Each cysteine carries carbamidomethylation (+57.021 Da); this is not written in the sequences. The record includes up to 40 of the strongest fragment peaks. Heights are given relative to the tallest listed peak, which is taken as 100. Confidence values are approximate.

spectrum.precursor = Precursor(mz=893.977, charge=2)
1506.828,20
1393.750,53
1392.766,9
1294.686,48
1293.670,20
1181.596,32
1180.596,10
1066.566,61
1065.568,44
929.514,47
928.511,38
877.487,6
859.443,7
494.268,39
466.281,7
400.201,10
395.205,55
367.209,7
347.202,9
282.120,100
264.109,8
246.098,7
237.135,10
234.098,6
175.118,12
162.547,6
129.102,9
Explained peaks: 175.118 y1 | 347.202 y3 | 928.511 y8 | 1065.568 y9 | 1180.596 y10 | 1293.670 y11 | 1392.766 y12 | 282.120 b3 | 395.205 b4 | 494.268 b5 | 859.443 b8 | 264.109 b3-H2O | 367.209 a4
ID: GSHIVLDHPELLEATR
Match confidence: 99%
Modifications: none
Molecular formula: C78H127N23O25
Theoretical neutral mass: 1785.9373 Da
Share of listed intensity explained: 53%
Cleavages seen: 8 of 15
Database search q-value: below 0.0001
Precursor neutral mass: 1785.939 Da
Order taken from the database: G1-H3, P9-E13, A14-T15

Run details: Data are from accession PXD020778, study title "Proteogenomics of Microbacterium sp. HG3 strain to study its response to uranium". The sample comes from Microbacterium sp. Sample conditions: strain: HG3. The enzyme used for digestion was trypsin. Which instrument? Q Exactive HF.